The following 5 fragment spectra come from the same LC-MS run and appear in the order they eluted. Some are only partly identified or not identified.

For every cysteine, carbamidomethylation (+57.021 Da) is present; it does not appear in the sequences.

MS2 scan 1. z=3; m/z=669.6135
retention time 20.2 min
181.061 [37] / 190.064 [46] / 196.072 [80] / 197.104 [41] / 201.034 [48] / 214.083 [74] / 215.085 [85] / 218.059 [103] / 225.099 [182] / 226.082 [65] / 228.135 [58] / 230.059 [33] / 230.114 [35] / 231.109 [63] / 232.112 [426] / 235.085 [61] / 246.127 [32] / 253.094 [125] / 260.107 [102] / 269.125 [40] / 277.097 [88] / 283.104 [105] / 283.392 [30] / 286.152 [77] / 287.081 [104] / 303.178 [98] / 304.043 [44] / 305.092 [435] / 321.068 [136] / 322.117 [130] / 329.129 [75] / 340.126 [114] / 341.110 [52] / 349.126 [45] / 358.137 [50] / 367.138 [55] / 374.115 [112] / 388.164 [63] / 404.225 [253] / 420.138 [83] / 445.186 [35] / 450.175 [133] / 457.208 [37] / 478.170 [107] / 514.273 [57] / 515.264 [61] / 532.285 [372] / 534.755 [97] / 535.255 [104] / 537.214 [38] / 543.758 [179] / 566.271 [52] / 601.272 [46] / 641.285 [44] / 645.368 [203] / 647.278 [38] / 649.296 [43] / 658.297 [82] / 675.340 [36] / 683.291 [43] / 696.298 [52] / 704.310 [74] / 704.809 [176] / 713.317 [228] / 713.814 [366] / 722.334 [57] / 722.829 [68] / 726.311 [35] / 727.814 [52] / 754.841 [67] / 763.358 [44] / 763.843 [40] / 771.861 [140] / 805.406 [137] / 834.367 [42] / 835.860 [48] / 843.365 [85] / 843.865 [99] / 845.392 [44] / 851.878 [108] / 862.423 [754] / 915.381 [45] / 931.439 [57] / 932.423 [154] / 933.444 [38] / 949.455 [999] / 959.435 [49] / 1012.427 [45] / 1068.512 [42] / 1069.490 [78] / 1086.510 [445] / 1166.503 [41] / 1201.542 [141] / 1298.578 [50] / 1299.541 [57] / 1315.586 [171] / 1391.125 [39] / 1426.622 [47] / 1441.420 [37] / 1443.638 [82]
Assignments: 303.18 [y2] | 404.23 [y3] | 532.29 [y4] | 645.37 [y5] | 805.41 [y6] | 862.42 [y7] | 949.46 [y8] | 1086.51 [y9] | 543.76 [y9(2+)] | 1201.54 [y10] | 601.27 [y10(2+)] | 1315.59 [y11] | 658.30 [y11(2+)] | 1443.64 [y12] | 722.33 [y12(2+)] | 771.86 [y13(2+)] | 851.88 [y14(2+)] | 305.09 [b3] | 286.15 [y2-NH3] | 514.27 [y4-H2O] | 515.26 [y4-NH3] | 845.39 [y7-NH3] | 931.44 [y8-H2O] | 932.42 [y8-NH3] | 1068.51 [y9-H2O] | 1069.49 [y9-NH3] | 534.76 [y9-H2O(2+)] | 535.26 [y9-NH3(2+)] | 1298.58 [y11-NH3] | 649.30 [y11-H2O(2+)] | 1426.62 [y12-NH3] | 713.32 [y12-H2O(2+)] | 713.81 [y12-NH3(2+)] | 763.36 [y13-NH3(2+)] | 843.37 [y14-NH3(2+)] | 287.08 [b3-H2O] | 277.10 [a3] | 190.06 [internal GC-CO] | 197.10 [internal HS-CO] | 218.06 [internal GC] | 225.10 [internal HS] | 228.14 [internal VQ] | 230.11 [internal QT] | 232.11 [internal CV-CO] | 253.09 [internal DH] | 260.11 [internal CV] | 321.07 [internal CC] | 322.12 [internal DHS-H2O] | 340.13 [internal DHS] | 358.14 [internal QND] | 367.14 [internal NDH] | 388.16 [internal CVQ] | 420.14 [internal CCV] | 457.21 [internal VQND] | 843.87 [y14-NH3(2+) 13C]
Candidate sequences:
1) SGCCVQNDHSGCIQTQR (prob. 99%)
Elemental formula: C75H123N29O30S3 | Calculated monoisotopic mass: 2005.8153 Da | Precursor mass error: +1.7 ppm | Order not shown by the fragments: S1-C3, Q16-R17

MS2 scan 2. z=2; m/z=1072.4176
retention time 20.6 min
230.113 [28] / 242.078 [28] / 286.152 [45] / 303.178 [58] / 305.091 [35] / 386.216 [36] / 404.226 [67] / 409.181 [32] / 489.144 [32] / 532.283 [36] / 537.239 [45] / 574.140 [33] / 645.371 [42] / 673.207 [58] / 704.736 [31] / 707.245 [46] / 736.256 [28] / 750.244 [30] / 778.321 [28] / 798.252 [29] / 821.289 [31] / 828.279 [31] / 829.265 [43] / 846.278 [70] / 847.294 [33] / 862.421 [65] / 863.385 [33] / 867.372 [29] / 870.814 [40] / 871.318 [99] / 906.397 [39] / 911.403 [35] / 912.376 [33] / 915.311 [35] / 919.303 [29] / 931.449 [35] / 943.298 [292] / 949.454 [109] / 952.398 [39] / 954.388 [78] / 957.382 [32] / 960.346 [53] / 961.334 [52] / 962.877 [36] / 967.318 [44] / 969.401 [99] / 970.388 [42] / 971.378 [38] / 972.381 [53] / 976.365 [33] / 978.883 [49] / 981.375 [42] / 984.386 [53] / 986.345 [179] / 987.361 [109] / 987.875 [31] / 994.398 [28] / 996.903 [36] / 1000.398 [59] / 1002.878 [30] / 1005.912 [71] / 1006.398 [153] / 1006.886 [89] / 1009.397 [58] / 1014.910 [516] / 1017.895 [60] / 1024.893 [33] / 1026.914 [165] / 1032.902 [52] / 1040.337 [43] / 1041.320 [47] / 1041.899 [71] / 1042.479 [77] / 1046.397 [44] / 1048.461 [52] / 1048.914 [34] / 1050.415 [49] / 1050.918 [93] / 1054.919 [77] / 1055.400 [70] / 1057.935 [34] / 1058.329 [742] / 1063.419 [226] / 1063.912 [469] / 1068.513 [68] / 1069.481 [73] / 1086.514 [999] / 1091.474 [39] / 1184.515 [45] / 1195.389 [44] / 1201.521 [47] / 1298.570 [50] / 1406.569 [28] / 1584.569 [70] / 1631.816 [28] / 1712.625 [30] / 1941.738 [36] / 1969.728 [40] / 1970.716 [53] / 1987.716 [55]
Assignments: no ion series assigned
Candidate sequences: no peptide assigned

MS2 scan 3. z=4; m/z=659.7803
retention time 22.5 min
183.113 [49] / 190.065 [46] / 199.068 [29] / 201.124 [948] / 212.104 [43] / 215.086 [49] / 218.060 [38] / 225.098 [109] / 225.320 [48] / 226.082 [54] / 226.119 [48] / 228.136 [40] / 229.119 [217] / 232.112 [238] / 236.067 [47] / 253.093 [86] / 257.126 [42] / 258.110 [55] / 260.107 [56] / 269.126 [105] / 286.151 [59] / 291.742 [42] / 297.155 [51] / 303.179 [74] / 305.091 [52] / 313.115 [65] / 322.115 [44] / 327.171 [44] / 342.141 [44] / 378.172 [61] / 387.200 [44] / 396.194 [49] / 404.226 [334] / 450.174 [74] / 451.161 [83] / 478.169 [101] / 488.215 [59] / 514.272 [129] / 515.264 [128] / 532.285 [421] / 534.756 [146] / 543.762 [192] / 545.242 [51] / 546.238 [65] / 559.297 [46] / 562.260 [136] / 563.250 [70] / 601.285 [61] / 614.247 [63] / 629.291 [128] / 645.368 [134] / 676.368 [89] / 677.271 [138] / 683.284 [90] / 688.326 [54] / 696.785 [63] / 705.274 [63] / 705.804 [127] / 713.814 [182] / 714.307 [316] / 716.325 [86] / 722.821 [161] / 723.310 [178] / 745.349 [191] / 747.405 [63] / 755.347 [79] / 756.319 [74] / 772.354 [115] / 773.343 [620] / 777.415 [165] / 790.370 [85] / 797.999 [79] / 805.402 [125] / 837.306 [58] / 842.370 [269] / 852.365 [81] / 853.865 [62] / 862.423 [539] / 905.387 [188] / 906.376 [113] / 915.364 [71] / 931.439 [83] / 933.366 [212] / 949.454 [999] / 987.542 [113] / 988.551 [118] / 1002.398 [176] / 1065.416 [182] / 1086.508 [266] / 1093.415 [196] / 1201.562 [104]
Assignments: 303.18 [y2] | 404.23 [y3] | 532.29 [y4] | 645.37 [y5] | 805.40 [y6] | 862.42 [y7] | 949.45 [y8] | 1086.51 [y9] | 543.76 [y9(2+)] | 722.82 [y12(2+)] | 772.35 [y13(2+)] | 852.37 [y14(2+)] | 229.12 [b2] | 514.27 [b4] | 629.29 [b5] | 716.33 [b6] | 773.34 [b7] | 933.37 [b8] | 1093.42 [b9] | 286.15 [y2-NH3] | 387.20 [y3-NH3] | 515.26 [y4-NH3] | 931.44 [y8-H2O] | 534.76 [y9-H2O(2+)] | 713.81 [y12-H2O(2+)] | 714.31 [y12-NH3(2+)] | 756.32 [b7-NH3] | 378.17 [b7-H2O(2+)] | 915.36 [b8-H2O] | 201.12 [a2] | 688.33 [a6] | 745.35 [a7] | 905.39 [a8] | 1065.42 [a9] | 190.07 [internal GC-CO] | 218.06 [internal GC] | 225.10 [internal HS] | 228.14 [internal VQ] | 232.11 [internal CV-CO] | 253.09 [internal DH] | 260.11 [internal CV] | 305.09 [internal SGC] | 488.22 [internal ERDS]
Candidate sequences:
1) DLERDSGCCVQN[+0.9840]DHSGCIQTQR (prob. 55%)
2) DLERDSGCCVQ[+0.9840]NDHSGCIQTQR (prob. 45%)
Localization is not certain.

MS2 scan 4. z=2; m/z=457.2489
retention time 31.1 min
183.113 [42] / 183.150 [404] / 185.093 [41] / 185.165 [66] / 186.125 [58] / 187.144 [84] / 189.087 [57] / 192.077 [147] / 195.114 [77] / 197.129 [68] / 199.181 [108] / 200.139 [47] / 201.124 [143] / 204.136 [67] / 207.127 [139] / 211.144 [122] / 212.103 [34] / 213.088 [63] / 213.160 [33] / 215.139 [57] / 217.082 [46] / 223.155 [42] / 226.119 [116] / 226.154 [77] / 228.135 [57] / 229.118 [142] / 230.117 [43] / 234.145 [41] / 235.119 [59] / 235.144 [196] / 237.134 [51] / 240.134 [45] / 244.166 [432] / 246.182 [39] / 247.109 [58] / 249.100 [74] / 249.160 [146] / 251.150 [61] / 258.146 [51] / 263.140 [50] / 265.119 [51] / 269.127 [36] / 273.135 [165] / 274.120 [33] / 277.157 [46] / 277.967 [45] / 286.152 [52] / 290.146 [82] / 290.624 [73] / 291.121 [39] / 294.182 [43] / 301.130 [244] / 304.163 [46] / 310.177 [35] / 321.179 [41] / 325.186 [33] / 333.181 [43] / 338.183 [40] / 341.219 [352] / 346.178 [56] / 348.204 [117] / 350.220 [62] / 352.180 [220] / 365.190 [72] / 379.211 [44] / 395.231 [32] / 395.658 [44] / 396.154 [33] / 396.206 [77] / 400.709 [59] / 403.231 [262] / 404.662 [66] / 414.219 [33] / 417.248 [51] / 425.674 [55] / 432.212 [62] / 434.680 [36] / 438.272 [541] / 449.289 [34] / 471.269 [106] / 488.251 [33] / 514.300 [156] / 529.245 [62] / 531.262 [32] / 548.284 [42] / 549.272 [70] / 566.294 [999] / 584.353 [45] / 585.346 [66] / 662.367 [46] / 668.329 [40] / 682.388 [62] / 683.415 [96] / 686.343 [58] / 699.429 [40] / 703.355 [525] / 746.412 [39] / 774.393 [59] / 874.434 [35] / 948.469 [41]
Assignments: 290.15 [y2] | 403.23 [y3] | 566.29 [y4] | 703.36 [y5] | 352.18 [y5(2+)] | 774.39 [y6] | 211.14 [b2] | 348.20 [b3] | 548.28 [y4-H2O] | 549.27 [y4-NH3] | 183.15 [a2] | 529.25 [internal HYID]
Candidate sequences:
1) [+26.0157]-LAHYIDR (prob. 85%)
Calculated monoisotopic mass: 912.4818 Da | Precursor mass error: +1.6 ppm | Order not shown by the fragments: D6-R7

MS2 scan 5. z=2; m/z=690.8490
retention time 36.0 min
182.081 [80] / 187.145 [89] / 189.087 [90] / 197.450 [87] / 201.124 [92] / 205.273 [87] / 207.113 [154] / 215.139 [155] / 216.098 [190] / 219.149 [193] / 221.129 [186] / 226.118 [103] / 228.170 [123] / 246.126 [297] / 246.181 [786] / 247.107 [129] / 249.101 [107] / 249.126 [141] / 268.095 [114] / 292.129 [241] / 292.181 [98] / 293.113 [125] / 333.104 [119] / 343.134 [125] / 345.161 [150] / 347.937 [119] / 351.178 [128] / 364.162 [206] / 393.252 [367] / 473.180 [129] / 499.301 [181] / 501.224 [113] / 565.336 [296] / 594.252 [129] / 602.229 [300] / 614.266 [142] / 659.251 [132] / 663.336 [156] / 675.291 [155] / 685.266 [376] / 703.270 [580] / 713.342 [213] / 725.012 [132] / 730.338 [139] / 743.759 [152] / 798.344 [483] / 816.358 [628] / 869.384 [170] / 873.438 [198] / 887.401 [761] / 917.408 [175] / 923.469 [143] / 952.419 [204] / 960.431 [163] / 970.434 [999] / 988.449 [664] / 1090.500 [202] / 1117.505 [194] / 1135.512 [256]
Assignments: 246.18 [y2] | 393.25 [y3] | 565.34 [y5] | 226.12 [b2] | 473.18 [b4] | 602.23 [b5] | 703.27 [b6] | 816.36 [b7] | 887.40 [b8] | 988.45 [b9] | 1135.51 [b10] | 228.17 [y2-H2O] | 685.27 [b6-H2O] | 343.13 [b6-H2O(2+)] | 798.34 [b7-H2O] | 869.38 [b8-H2O] | 970.43 [b9-H2O] | 1117.51 [b10-H2O] | 187.15 [internal TL-CO] | 215.14 [internal TL] | 221.13 [internal TF-CO] | 249.13 [internal TF]
Candidate sequences:
1) KD[-18.0106]CSETLATFVK (prob. 60%)
2) KDCSE[-18.0106]TLATFVK (prob. 10%)
3) KDCS[-18.0106]ETLATFVK (prob. 10%)
4) KDCSET[-18.0106]LATFVK (prob. 5%)
Localization is not certain.

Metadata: Organism of origin: Homo sapiens. Sample conditions: material: cells (anti-HA immunoprecipitate); genotype: HA-iRhom2 wild type; treatment: KRAS G12V expression; medium: DMEM high glucose with 10% FBS; extract: anti-HA pull-down, on-bead tryptic digest. enzyme=trypsin. Spectra were acquired by HCD fragmentation; the instrument was Q Exactive.